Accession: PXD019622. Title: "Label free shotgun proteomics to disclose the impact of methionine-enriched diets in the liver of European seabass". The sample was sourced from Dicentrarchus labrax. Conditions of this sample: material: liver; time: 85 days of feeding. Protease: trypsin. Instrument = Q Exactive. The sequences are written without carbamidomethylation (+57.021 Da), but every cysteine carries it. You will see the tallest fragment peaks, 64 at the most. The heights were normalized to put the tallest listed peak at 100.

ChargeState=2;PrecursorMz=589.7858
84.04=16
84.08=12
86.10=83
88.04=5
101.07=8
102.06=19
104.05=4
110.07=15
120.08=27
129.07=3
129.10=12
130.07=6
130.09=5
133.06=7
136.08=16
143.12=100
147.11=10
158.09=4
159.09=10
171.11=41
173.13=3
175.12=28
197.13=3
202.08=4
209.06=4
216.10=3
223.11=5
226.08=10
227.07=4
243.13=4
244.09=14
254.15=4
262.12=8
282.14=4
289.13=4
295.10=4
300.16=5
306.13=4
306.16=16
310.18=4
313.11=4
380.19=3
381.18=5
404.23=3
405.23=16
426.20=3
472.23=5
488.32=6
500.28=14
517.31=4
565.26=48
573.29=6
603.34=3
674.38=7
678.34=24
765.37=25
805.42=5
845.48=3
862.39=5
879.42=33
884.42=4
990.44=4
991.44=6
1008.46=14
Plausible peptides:
1) GIENSLSESSR - 75%
Measured neutral mass: 1177.557 Da
What each peak is:
84.04=16 <imm E-H2O>
84.08=12 <unknown>
86.10=83 <imm L/I>
88.04=5 <unknown>
101.07=8 <unknown>
102.06=19 <imm E>
104.05=4 <unknown>
110.07=15 <unknown>
120.08=27 <unknown>
129.07=3 <unknown>
129.10=12 <unknown>
130.07=6 <unknown>
130.09=5 <unknown>
133.06=7 <unknown>
136.08=16 <unknown>
143.12=100 <a2>
147.11=10 <unknown>
158.09=4 <y1-NH3>
159.09=10 <unknown>
171.11=41 <b2>
173.13=3 <unknown>
175.12=28 <y1>
197.13=3 <unknown>
202.08=4 <int NS>
209.06=4 <unknown>
216.10=3 <int EN-CO>
223.11=5 <unknown>
226.08=10 <int EN-H2O>
227.07=4 <unknown>
243.13=4 <int IE>
244.09=14 <int EN>
254.15=4 <unknown>
262.12=8 <unknown>
282.14=4 <b3-H2O>
289.13=4 <unknown>
295.10=4 <unknown>
300.16=5 <b3>
306.13=4 <unknown>
306.16=16 <unknown>
310.18=4 <unknown>
313.11=4 <unknown>
380.19=3 <unknown>
381.18=5 <unknown>
404.23=3 <unknown>
405.23=16 <unknown>
426.20=3 <unknown>
472.23=5 <unknown>
488.32=6 <unknown>
500.28=14 <unknown>
517.31=4 <unknown>
565.26=48 <y5>
573.29=6 <unknown>
603.34=3 <unknown>
674.38=7 <unknown>
678.34=24 <y6>
765.37=25 <y7>
805.42=5 <unknown>
845.48=3 <unknown>
862.39=5 <y8-NH3>
879.42=33 <y8>
884.42=4 <unknown>
990.44=4 <y9-H2O>
991.44=6 <y9-NH3>
1008.46=14 <y9>